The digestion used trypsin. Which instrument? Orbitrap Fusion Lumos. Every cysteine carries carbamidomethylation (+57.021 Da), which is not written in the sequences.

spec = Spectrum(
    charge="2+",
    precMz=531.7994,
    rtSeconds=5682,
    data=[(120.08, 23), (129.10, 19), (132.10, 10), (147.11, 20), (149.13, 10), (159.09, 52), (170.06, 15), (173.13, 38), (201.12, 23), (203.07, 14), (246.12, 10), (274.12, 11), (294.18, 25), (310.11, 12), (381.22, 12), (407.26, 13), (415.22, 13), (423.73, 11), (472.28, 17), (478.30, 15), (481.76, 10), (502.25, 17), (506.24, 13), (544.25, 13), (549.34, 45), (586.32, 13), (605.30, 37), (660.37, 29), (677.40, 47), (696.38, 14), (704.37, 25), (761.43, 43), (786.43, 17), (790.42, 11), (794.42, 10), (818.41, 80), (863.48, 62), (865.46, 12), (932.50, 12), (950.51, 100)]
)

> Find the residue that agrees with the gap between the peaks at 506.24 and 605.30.
They sit 99.06 apart, and that matches valine (V) (residue mass 99.07).

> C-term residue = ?
It is leucine or isoleucine (L/I).

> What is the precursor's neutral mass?
Evaluating 2 × (m/z − 1.00728) gives 1061.584 Da.

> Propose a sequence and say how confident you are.
DGHPVVVNIL
Match probability: 0.99

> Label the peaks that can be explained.
132.10: y1, 310.11: b3, 506.24: b5, 605.30: b6, 704.37: b7, 818.41: b8, 790.42: a8

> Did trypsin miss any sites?
The peptide contains none.

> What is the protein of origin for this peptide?
2-hydroxyacyl-CoA lyase 2 (ILVBL, A1L0T0), residues 610 to 619.